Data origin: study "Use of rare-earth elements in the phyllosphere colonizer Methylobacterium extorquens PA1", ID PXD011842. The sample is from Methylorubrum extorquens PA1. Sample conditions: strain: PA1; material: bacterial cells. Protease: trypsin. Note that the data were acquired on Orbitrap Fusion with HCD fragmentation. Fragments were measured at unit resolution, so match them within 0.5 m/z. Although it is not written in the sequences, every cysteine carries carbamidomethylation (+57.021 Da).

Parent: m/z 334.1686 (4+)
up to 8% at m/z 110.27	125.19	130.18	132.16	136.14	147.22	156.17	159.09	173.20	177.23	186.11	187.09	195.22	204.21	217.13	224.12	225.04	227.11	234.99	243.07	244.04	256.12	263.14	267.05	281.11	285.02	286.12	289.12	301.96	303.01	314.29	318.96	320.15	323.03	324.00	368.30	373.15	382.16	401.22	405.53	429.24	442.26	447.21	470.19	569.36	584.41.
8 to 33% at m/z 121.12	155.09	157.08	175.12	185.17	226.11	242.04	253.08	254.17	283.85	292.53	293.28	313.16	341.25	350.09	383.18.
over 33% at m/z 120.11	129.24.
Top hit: SPGVFFDHDKGK - 99%
Mods: none
Molecular formula: C61H88N16O18
Precursor error: -0.7 ppm
Explained intensity: 41%
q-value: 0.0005
Protein: DNA-directed RNA polymerase subunit beta (rpoB, A9W8N8)
Residues: 158-169
Species: Methylorubrum extorquens
Measured neutral mass: 1332.645 Da
Labelled peaks: 120.11: imm F, 129.24: y1-H2O, 147.22: y1, 157.08: a2, 185.17: b2, 204.21: y2, 242.04: b3, 341.25: b4, 350.09: y6^2+, 584.41: y5